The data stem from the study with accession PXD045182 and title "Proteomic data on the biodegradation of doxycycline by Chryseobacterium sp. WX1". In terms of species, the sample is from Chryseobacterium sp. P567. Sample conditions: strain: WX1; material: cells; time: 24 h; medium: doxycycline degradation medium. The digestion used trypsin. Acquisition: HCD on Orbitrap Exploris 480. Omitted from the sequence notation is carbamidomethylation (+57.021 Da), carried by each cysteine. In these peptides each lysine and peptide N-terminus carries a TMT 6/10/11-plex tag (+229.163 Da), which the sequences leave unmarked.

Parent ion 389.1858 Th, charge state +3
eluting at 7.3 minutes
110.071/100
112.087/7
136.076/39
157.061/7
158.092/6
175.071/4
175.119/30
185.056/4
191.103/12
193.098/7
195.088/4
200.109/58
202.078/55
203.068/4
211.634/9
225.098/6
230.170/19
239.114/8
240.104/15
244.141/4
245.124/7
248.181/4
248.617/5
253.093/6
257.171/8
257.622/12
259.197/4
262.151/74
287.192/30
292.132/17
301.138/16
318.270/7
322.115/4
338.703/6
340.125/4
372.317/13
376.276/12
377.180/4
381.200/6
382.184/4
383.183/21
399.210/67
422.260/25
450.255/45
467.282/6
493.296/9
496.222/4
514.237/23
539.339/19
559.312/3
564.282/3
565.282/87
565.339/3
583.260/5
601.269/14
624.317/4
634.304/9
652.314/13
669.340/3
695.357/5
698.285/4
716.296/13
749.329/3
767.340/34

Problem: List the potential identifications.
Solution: GYDSDHSR
Estimated probability: 99%

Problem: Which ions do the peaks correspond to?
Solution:
m/z 175.119: y1
m/z 262.151: y2
m/z 399.210: y3
m/z 200.109: y3^2+
m/z 514.237: y4
m/z 257.622: y4^2+
m/z 601.269: y5
m/z 301.138: y5^2+
m/z 716.296: y6
m/z 287.192: b1
m/z 450.255: b2
m/z 565.282: b3
m/z 652.314: b4
m/z 767.340: b5
m/z 496.222: b7^2+
m/z 158.092: y1-17
m/z 244.141: y2-18
m/z 245.124: y2-17
m/z 381.200: y3-18
m/z 382.184: y3-17
m/z 191.103: y3-18^2+
m/z 248.617: y4-18^2+
m/z 583.260: y5-18
m/z 292.132: y5-18^2+
m/z 698.285: y6-18
m/z 634.304: b4-18
m/z 749.329: b5-18
m/z 259.197: a1
m/z 422.260: a2
m/z 624.317: a4
m/z 383.183: precursor-18^3+
m/z 175.071: internal-DS-28
m/z 185.056: internal-DS-18
m/z 203.068: internal-DS
m/z 225.098: internal-HS
m/z 253.093: internal-DH
m/z 322.115: internal-SDH-18
m/z 340.125: internal-SDH
m/z 110.071: imm H
m/z 112.087: imm R-17
m/z 136.076: imm Y
m/z 230.170: intact tag

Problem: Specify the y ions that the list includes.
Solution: y1, y2, y3, y4, y5 and y6.

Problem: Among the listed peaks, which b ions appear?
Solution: b1, b2, b3, b4, b5 and b7.